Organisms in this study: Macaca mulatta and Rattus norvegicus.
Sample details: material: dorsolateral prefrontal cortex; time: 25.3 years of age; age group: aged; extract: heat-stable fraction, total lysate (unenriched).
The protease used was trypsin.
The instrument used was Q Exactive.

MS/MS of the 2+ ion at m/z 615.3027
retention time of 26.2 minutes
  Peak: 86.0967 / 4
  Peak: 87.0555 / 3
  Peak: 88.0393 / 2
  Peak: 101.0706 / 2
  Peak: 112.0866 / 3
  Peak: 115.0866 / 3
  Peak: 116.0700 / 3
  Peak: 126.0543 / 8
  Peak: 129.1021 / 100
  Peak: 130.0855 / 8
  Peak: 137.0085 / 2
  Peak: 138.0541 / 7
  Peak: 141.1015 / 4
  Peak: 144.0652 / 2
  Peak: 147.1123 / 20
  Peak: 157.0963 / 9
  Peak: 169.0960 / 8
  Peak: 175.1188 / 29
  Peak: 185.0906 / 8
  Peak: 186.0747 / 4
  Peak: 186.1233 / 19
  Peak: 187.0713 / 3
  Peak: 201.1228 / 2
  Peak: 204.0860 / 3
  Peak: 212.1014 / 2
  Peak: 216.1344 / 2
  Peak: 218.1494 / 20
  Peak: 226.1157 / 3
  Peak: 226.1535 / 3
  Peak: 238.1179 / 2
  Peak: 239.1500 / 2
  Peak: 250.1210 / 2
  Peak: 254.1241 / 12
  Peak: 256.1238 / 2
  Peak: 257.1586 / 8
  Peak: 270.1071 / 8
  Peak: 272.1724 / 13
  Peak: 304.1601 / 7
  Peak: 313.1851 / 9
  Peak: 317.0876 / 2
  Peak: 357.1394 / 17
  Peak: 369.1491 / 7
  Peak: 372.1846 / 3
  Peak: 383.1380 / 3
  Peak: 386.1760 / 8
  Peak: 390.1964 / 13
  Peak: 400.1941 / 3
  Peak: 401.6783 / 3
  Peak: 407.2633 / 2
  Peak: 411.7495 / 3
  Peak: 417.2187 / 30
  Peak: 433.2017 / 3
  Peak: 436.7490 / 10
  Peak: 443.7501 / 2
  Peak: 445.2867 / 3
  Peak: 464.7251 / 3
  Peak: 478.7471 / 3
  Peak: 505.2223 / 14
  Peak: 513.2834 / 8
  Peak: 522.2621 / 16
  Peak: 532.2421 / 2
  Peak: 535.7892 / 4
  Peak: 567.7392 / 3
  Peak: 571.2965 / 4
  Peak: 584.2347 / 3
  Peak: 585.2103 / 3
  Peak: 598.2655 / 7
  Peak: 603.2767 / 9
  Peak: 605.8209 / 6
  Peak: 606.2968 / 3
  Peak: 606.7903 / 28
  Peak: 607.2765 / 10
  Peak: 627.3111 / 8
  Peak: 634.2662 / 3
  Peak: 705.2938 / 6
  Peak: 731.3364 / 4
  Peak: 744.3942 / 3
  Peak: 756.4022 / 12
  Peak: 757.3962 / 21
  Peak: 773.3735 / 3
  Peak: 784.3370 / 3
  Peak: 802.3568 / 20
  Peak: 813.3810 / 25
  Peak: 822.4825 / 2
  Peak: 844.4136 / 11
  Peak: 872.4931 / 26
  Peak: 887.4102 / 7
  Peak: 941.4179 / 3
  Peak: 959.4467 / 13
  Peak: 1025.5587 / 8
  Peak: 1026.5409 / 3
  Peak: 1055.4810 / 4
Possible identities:
1. NRDLQADNQR: near certain
Modifications: none | Chemical formula: C47H80N20O19 | Share of listed intensity explained: 28% | Observed mass: 1228.591 Da
Matched peaks: y1 175.1188 | y3 417.2187 | y4 532.2421 | y5 603.2767 | y6 731.3364 | y7 844.4136 | y8 959.4467 | b3 386.1760 | b5 627.3111 | b7 813.3810 | b9 1055.4810 | y3-NH3 400.1941 | b2-NH3 254.1241 | b3-NH3 369.1491 | a1 87.0555 | parent-H2O²⁺ 606.2968 | parent-NH3²⁺ 606.7903 | int. LQA 313.1851 | immonium L/I 86.0967 | immonium D 88.0393 | immonium Q 101.0706 | immonium R-NH3 112.0866